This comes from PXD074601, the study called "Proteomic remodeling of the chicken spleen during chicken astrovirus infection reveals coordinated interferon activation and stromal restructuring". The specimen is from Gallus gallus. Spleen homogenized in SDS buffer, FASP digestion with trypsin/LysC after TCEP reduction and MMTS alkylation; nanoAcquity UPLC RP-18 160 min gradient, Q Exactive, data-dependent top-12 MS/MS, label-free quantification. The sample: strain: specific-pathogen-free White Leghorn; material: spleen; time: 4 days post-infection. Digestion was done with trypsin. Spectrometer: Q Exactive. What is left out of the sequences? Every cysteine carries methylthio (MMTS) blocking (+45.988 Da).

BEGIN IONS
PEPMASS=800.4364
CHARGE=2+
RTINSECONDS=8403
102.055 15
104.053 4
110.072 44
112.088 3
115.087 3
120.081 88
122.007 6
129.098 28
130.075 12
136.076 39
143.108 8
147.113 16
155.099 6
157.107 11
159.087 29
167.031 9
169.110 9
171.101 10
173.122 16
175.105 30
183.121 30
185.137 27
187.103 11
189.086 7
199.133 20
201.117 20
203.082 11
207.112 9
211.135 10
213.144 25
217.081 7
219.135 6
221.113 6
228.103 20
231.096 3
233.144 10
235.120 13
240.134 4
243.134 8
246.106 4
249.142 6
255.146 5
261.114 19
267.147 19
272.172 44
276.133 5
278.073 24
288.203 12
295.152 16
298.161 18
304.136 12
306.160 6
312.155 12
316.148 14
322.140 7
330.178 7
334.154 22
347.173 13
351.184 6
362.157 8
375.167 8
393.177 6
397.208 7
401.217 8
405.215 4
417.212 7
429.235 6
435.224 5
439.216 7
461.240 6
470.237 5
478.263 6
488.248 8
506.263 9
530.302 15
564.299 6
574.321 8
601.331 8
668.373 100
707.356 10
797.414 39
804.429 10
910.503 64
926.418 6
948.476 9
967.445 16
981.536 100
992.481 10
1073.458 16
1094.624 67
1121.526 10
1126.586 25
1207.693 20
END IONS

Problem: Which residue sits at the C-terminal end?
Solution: The residue is arginine (R).

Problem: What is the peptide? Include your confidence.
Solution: ASSFLLALEPGLEPR (0.99)

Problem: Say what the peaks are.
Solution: E immonium at 102.06, R-NH3 immonium at 112.09, F immonium at 120.08, y_1-H2O at 157.11, b_3 at 246.11, y_2-NH3 at 255.15, y_2 at 272.17, internal SSF at 322.14, b_4-H2O at 375.17, b_4 at 393.18, internal LEPG at 397.21, y_3 at 401.22, internal SSFL at 435.22, a_5 at 478.26, b_5-H2O at 488.25, b_5 at 506.26, b_6-H2O at 601.33, y_6 at 668.37, y_7 at 797.41, y_8 at 910.50, y_9 at 981.54, y_10 at 1094.62, y_11 at 1207.69

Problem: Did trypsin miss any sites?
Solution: No.

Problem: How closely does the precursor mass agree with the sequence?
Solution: By calculation the m/z is 800.4407, which means an error of -5.3 ppm.